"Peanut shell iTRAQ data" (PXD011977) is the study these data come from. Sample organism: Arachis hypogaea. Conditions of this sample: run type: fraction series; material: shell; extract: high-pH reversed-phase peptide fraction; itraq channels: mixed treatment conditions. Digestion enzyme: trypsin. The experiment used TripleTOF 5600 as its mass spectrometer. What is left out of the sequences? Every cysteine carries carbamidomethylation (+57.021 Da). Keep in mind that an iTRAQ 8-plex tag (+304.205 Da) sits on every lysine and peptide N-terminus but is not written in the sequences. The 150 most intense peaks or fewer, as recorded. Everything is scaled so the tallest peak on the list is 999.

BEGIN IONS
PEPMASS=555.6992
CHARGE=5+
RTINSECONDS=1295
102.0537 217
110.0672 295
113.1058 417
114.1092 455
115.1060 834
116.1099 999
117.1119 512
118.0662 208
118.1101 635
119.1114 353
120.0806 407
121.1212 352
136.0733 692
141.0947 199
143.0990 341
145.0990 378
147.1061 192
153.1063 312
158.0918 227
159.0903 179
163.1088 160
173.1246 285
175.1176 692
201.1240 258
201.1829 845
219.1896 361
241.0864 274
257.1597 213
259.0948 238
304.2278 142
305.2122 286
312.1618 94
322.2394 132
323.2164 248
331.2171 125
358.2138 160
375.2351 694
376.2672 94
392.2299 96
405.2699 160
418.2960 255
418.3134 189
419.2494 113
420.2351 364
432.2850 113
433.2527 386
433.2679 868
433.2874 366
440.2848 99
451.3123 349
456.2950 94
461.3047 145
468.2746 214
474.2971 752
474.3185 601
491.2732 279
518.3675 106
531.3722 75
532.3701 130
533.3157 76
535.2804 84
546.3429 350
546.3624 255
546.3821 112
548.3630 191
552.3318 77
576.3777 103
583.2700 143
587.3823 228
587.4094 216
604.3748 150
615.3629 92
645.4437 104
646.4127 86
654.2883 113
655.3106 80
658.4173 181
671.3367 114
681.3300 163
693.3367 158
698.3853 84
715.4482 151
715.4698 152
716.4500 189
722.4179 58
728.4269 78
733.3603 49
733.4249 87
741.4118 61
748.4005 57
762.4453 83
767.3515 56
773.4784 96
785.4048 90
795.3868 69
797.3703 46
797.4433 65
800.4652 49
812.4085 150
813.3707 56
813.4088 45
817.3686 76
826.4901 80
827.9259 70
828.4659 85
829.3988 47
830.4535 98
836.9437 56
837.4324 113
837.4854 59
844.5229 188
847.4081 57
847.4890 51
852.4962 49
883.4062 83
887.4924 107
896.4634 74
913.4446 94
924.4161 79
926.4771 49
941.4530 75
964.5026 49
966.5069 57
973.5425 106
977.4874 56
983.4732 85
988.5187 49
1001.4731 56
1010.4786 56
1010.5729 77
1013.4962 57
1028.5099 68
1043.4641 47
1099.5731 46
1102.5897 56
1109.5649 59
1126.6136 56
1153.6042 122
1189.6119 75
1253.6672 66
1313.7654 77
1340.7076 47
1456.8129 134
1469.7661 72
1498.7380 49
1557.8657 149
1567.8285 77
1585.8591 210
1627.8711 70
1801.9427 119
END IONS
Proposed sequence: QIVQNLRGENESEEEGAIVTVR, probability 95%
Molecular formula: C109[13C]7H196N35[15N]O42
Monoisotopic mass: 2773.4513 Da
Precursor mass error: +3.0 ppm
Bond coverage: 13 of 21
Observed mass: 2773.460 Da
Order not fixed by the main ion series: V3-Q4, N5-N10, T20-V21
Peak assignments:
175.12,y1
375.24,y3
474.30,y4
587.38,y5
658.42,y6
715.45,y7
973.54,y9
1102.59,y10
1189.61,y11
1001.47,y18²⁺
433.27,b1
546.36,b2
773.48,b4
1456.81,b10
1585.86,b11
836.94,b12²⁺
1801.94,b13
158.09,y1-NH3
257.16,y2-NH3
358.21,y3-NH3
456.30,y4-H2O
826.49,y8-H2O
1567.83,b11-H2O
827.93,b12-H2O²⁺
405.27,a1
518.37,a2
1557.87,a11
102.05,immonium E
305.21,whole tag
113.11,reporter
114.11,reporter
115.11,reporter
116.11,reporter
117.11,reporter
118.11,reporter
119.11,reporter
121.12,reporter